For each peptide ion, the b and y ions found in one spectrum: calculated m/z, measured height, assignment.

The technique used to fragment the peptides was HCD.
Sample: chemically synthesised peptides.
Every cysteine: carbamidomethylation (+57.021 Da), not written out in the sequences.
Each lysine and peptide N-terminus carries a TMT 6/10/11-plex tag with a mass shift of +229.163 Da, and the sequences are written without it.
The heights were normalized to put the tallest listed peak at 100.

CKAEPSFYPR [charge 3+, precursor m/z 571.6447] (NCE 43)
175.1190   43.0 = y1
272.1717   39.0 = y2
374.2330   24.0 = b2++
383.6978   2.0 = y6++
390.2009   23.0 = b1
409.7516   25.0 = b3++
435.2350   10.0 = y3
474.2729   100.0 = b4++
522.7993   19.0 = b5++
566.3152   95.0 = b6++
582.3035   9.0 = y4
639.8495   22.0 = b7++
662.3666   15.0 = y9++
669.3355   11.0 = y5
721.3812   5.0 = b8++
747.4587   3.0 = b2
766.3882   82.0 = y6
818.4958   4.0 = b3
895.4308   6.0 = y7
947.5385   9.0 = b4
966.4680   13.0 = y8
1131.6233   2.0 = b6

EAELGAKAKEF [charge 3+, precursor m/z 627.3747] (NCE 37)
166.0863   5.0 = y1
359.2128   76.0 = b1
430.2499   34.0 = b2
540.8445   24.0 = y5++
559.2925   100.0 = b3
576.3631   22.0 = y6++
579.3502   46.0 = b7++
604.8738   60.0 = y7++
614.8687   34.0 = b8++
652.3867   34.0 = y3
661.4158   84.0 = y8++
672.3766   41.0 = b4
723.4238   49.0 = y4
725.9371   30.0 = y9++
729.3980   33.0 = b5
761.4557   96.0 = y10++
800.4351   21.0 = b6
1080.6818   7.0 = y5
1151.7189   4.0 = y6
1208.7404   18.0 = y7
1321.8243   5.0 = y8

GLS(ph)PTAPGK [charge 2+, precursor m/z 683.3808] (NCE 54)
287.1917   100.0 = b1
376.2757   25.0 = y1
400.2757   26.0 = b2
433.2972   14.0 = y2
530.3500   43.0 = y3
601.3871   8.0 = y4
702.4348   2.0 = y5
799.4875   1.0 = y6

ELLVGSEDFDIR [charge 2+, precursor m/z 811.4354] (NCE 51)
175.1190   86.0 = y1
288.2030   96.0 = y2
359.2128   100.0 = b1
403.2299   1.0 = y3
472.2969   53.0 = b2
550.2984   4.0 = y4
585.3809   29.0 = b3
684.4493   5.0 = b4
741.4708   4.0 = b5
828.5028   1.0 = b6

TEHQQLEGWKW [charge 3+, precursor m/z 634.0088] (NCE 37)
205.0972   3.0 = y1
299.1633   18.0 = b3++
331.2179   9.0 = b1
363.1926   83.0 = b4++
427.2219   77.0 = b5++
460.2605   68.0 = b2
483.7639   10.0 = b6++
548.2852   6.0 = b7++
562.3550   50.0 = y2
576.7960   5.0 = b8++
597.3194   100.0 = b3
725.3780   42.0 = b4
748.4344   23.0 = y3
805.4558   74.0 = y4
853.4365   11.0 = b5
934.4984   57.0 = y5
966.5206   2.0 = b6
1047.5825   28.0 = y6
1095.5632   2.0 = b7
1152.5847   2.0 = b8
1175.6411   8.0 = y7
1303.6996   2.0 = y8

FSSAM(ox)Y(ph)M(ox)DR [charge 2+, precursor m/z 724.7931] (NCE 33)
175.1190   100.0 = y1
290.1459   10.0 = y2
377.2386   39.0 = b1
437.1813   3.0 = y3
464.2707   22.0 = b2
551.3027   10.0 = b3
622.3398   20.0 = b4
680.2109   4.0 = y4
769.3752   12.0 = b5
898.2834   4.0 = y6
1012.4048   5.0 = b6
1072.3475   6.0 = y8
1274.4672   9.0 = b8

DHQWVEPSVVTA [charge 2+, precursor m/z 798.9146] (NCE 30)
191.1026   19.0 = y2
290.1711   4.0 = y3
345.1971   5.0 = b1
482.2561   10.0 = b2
512.7561   100.0 = b6++
561.2825   22.0 = b7++
573.3243   14.0 = y6
604.7985   42.0 = b8++
610.3146   23.0 = b3
654.3327   26.0 = b9++
703.8669   23.0 = b10++
754.3907   8.0 = b11++
796.3940   23.0 = b4
895.4623   47.0 = b5
1024.5050   91.0 = b6
1208.5897   4.0 = b8
1307.6582   7.0 = b9
1406.7266   4.0 = b10

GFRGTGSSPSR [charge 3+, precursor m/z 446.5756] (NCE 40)
175.1190   100.0 = y1
180.1055   3.0 = y3++
223.6215   2.0 = y4++
262.1510   9.0 = y2
287.1917   11.0 = b1
295.6842   12.0 = b3++
359.2037   29.0 = y3
403.2296   4.0 = b6++
434.2601   17.0 = b2
446.2358   34.0 = y4
446.7455   14.0 = b7++
490.2616   50.0 = b8++
526.2676   3.0 = y10++
533.2678   15.0 = y5
538.7880   3.0 = b9++
582.3040   19.0 = b10++
590.2892   48.0 = y6
691.3369   6.0 = y7
748.3584   21.0 = y8

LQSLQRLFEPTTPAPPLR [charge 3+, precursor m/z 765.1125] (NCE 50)
175.1190   100.0 = y1
241.6579   4.2 = y4++
288.2030   5.3 = y2
343.2543   55.8 = b1
385.2558   16.8 = y3
471.3128   66.3 = b2
478.2979   16.8 = b6++
482.3085   55.8 = y4
534.8400   5.3 = b7++
553.3456   10.5 = y5
558.3448   84.2 = b3
608.3742   10.5 = b8++
650.3984   37.9 = y6
671.4290   46.3 = b4
672.8955   33.7 = b9++
721.4219   5.3 = b10++
751.4461   7.4 = y7
771.9457   3.2 = b11++
799.4875   28.4 = b5
852.4938   7.4 = y8
906.5145   7.4 = b14++
949.5466   28.4 = y9
955.5886   2.1 = b6
1078.5891   4.2 = y10
1225.6576   5.3 = y11
1338.7416   4.2 = y12
1344.7837   4.2 = b9